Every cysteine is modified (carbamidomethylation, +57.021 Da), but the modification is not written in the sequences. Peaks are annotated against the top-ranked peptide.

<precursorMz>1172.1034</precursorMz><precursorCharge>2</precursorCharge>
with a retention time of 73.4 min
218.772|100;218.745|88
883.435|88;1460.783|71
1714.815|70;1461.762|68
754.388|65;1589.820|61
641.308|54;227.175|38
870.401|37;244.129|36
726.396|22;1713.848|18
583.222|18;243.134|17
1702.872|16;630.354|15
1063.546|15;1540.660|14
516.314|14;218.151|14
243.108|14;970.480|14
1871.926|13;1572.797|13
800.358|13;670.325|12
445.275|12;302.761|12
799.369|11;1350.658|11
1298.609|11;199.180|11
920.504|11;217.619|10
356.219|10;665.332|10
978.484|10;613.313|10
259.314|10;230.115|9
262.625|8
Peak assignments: y2+ +AK at 218.151 | y4+ +NL at 445.275 | y5+ +A at 516.314 | y6+ +N at 630.354 | y13+ at 1460.783 | y14+ +E at 1589.820 | y15+ +I at 1702.872 | b6+ at 641.308 | b7+ +I at 754.388 | b8+ +E at 883.435 | b12+ at 1350.658 | b15+ +SYI at 1713.848 | b19++ at 1063.546 | y14-NH3+ at 1572.797 | a6+ at 613.313 | a7+ at 726.396
Candidates, best first:
1. FAGIDHIEPEIQSYINANLAK | 90%
Chemical formula: C106H163N27O33 | Calculated monoisotopic mass: 2342.1907 Da | Matched intensity: 43% | Cleavages seen: 8 of 20 | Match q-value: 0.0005 | From protein: Ferritin light chain (Fer2LCH, Q9VA83) | Location: 48-68 | Measured neutral mass: 2342.192 Da | Residues the ladder does not order: F1-H6, P9-Q12, S13-I15, N18-L19, A20-K21

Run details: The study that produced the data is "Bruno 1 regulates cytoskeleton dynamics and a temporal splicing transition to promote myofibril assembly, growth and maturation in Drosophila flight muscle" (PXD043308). The sample material stems from Drosophila melanogaster. Recorded for this sample: material: flight muscle. Digestion protease: trypsin. Fragmentation: HCD; instrument: Q Exactive HF.